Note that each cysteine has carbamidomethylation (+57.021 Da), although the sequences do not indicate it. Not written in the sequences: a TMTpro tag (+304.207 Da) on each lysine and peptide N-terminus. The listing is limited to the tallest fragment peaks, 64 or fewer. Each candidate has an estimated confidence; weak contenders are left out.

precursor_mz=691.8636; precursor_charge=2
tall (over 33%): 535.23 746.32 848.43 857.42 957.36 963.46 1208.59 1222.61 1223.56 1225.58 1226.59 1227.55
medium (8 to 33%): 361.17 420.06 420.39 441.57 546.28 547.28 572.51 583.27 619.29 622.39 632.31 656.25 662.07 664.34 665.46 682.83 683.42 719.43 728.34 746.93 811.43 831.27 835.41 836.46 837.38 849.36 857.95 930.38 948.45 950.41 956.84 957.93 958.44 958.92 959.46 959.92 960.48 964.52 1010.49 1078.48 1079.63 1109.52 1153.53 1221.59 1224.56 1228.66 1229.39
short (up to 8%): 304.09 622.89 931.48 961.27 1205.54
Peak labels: 535.23 is b_2 | 664.34 is b_3 | 682.83 is parent-H2O 2+ | 719.43 is y_6 | 811.43 is b_4 | 848.43 is y_7 | 849.36 is y_7 13C | 963.46 is y_8 | 964.52 is y_8 13C | 1010.49 is b_6 | 1109.52 is b_7 | 1208.59 is b_8
Suggested sequence: DDEFAQVVR
Confidence: 99%
Chemical formula: C54[13C]7H96N14[15N]2O20; Theoretical neutral mass: 1381.7162 Da; Mass error: -2.6 ppm; Bonds covered: 7 of 8; From protein: Signal transduction histidine-protein kinase/phosphatase MprB (KY5_5427, A0A291QG71); Measured neutral mass: 1381.713 Da; Residues whose order the peaks leave open: A5-Q6

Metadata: Organism of origin: Streptomyces formicae. Proteins were digested with trypsin. Spectra were acquired by CID fragmentation; the instrument was Orbitrap Eclipse. The fragment scans are low resolution (about ±0.5 m/z).